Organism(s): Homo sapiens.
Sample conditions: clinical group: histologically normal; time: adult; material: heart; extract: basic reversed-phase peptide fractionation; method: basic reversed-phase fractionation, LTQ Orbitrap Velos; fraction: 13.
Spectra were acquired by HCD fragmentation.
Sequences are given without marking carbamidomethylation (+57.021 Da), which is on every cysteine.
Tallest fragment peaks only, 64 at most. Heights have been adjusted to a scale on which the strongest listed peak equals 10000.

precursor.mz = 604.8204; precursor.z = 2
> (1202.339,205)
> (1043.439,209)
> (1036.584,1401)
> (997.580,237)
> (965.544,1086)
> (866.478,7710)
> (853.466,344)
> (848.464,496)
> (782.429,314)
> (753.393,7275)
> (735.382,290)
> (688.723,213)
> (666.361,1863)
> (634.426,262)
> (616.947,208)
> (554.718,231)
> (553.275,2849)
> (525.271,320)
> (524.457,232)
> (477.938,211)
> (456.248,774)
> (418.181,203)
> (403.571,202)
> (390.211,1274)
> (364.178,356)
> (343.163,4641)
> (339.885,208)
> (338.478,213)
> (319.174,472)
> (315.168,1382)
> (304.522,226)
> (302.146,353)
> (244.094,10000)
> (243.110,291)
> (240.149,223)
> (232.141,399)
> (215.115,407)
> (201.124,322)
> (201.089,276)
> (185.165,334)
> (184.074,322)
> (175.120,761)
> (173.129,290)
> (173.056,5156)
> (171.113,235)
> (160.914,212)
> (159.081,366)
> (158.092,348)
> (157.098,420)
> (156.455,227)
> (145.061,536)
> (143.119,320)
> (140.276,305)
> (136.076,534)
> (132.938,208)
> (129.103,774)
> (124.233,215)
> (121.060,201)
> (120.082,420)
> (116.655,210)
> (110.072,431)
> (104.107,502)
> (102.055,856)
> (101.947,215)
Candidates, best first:
* [+43.0058]-Q[+0.9840]AVLSLYASGR: 0.99
Mods: carbamylation on the N-terminus and deamidation on Q1
Calculated monoisotopic mass: 1207.6197 Da
Error: +5.4 ppm
Peak identities: imm(Y) (136.076); int. AV-CO (143.119); a1 (145.061); y1-NH3 (158.092); int. AV (171.113); b1 (173.056); int. LS-CO (173.129); y1 (175.120); int. LS (201.124); y2-NH3 (215.115); y2 (232.141); b2 (244.094); y3-NH3 (302.146); a3 (315.168); y3 (319.174); b3 (343.163); y4 (390.211); b4 (456.248); b5-H2O (525.271); y5 (553.275); y6 (666.361); y7-H2O (735.382); y7 (753.393); y8-H2O (848.464); y8 (866.478); y9 (965.544); y10 (1036.584)